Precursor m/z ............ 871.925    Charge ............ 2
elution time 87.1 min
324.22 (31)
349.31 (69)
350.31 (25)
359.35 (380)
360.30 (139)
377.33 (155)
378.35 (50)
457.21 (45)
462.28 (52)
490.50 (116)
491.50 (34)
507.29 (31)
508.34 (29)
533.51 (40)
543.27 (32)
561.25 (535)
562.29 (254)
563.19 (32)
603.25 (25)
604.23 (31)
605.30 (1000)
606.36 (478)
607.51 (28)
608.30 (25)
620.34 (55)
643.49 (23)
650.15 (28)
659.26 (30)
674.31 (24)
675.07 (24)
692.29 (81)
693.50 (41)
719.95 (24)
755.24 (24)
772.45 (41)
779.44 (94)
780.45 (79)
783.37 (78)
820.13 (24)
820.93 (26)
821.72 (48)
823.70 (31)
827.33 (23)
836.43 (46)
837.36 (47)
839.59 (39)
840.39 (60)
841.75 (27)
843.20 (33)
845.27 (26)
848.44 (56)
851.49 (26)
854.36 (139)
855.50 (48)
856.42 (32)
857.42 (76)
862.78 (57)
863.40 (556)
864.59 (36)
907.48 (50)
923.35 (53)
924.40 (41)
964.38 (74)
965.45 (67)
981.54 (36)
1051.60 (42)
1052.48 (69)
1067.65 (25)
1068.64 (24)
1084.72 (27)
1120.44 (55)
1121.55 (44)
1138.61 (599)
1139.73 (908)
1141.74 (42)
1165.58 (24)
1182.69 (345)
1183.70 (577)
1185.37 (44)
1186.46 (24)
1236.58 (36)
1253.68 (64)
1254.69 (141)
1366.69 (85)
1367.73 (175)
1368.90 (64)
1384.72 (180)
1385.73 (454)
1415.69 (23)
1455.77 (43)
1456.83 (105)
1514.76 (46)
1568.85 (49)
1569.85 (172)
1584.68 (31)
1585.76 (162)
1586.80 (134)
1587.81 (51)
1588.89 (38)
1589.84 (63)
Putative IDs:
#1 [TMT6plex]-FLDSSGSGSDSDAIR | high
Modified residues: a TMT 6/10/11-plex tag on the N-terminus; Molecular formula: C69[13C]4H116N19[15N]O29; Theoretical neutral mass: 1741.8322 Da; Intensity explained: 50%; Bonds covered: 11 of 14; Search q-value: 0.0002; Source protein: Choice-of-anchor D domain (PAPYR_5643, A0ABQ8UIP6); Species: Paratrimastix pyriformis; Neutral mass: 1741.835 Da
Marked peaks: a1 = 349.31 | y3 = 359.35 | b1 = 377.33 | b1 M+1 = 378.35 | b2 = 490.50 | b2 M+1 = 491.50 | y5-H2O = 543.27 | y5 = 561.25 | y5 M+1 = 562.29 | b3 = 605.30 | b3 M+1 = 606.36 | b4-H2O = 674.31 | b4 = 692.29 | b5 = 779.44 | b6 = 836.43 | p-H2O(2+) = 863.40 | y9 = 907.48 | y10 = 964.38 | y11 = 1051.60 | b9 = 1067.65 | y12 = 1138.61 | b10 = 1182.69 | y13-NH3 = 1236.58 | y13 = 1253.68 | y14 = 1366.69 | b12 = 1384.72 | b13 = 1455.77 | b14 = 1568.85

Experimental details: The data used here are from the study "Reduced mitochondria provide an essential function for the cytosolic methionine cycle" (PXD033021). Sample organism: Paratrimastix pyriformis. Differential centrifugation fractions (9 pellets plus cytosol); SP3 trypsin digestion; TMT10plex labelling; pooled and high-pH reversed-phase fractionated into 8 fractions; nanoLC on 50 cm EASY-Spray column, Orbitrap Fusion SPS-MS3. Sample details: material: cells; tmt channels: differential centrifugation subcellular fractions (LOPIT). The proteins had been digested by trypsin. Instrument and fragmentation method: Orbitrap Fusion, CID. Fragment m/z values are accurate only to about 0.5.